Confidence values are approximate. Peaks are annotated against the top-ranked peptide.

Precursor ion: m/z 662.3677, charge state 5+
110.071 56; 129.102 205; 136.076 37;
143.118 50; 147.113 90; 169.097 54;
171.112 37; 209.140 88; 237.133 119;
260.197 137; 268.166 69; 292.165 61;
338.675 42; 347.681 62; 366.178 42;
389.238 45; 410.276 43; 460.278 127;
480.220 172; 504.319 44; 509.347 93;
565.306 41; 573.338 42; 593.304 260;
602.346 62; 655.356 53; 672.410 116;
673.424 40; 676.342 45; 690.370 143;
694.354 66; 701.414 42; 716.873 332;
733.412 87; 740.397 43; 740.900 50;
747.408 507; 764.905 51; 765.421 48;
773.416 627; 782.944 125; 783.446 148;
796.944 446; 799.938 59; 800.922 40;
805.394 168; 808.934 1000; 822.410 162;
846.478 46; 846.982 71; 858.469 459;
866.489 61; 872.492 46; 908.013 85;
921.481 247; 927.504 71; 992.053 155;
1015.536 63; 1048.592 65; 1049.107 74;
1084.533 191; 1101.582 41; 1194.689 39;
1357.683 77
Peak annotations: 147.113 -> y1 +K; 260.197 -> y2 +L; 389.238 -> y3 +E; 460.278 -> y4 +A; 690.370 -> y6 +TE; 805.394 -> y7 +D; 1015.536 -> y9 +PL; 716.873 -> y12^2+ +NRF; 773.416 -> y13^2+ +I; 808.934 -> y14^2+ +A; 858.469 -> y15^2+ +V; 908.013 -> y16^2+ +V; 992.053 -> y18^2+ +PA; 1048.592 -> y19^2+ +L; 237.133 -> b2 +HV; 366.178 -> b3 +E; 480.220 -> b4 +N; 593.304 -> b5 +I; 694.354 -> b6 +T; 347.681 -> b6^2+; 822.410 -> b7 +Q; 921.481 -> b8 +V; 1084.533 -> b9 +Y; 747.408 -> b13^2+; 796.944 -> b14^2+ +V; 846.478 -> b15^2+ +V; 129.102 -> y1-H2O; 764.905 -> y13-NH3^2+; 799.938 -> y14-H2O^2+; 676.342 -> b6-H2O; 338.675 -> b6-H2O^2+; 209.140 -> a2; 565.306 -> a5; 143.118 -> internal AV-CO; 169.097 -> internal PA; 171.112 -> internal AV; 268.166 -> internal PAV; 292.165 -> internal YK; 410.276 -> internal KLPA; 504.319 -> internal VYKL; 110.071 -> immonium H; 136.076 -> immonium Y; 846.982 -> b15^2+ iso1
Best candidate: HVENITQVYKLPAVVAINRFPLDTEAELK
Assignment confidence: firm, 99%
Modified residues: none; Theoretical neutral mass: 3306.7976 Da; Intensity explained: 83%; Bonds covered: 22 of 28; Protein match: Formate--tetrahydrofolate ligase (fhs, A0A4P9C900); Measured neutral mass: 3306.802 Da

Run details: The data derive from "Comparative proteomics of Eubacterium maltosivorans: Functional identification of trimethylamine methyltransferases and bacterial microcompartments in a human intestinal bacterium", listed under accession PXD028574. Derived from Eubacterium maltosivorans. The sample: material: cells; medium: basal medium with 2.5 g/L peptone and 2.5 g/L yeast extract; time: late exponential phase. Proteolysis: trypsin. The spectra come from Orbitrap Exploris 480, and fragmentation was by HCD.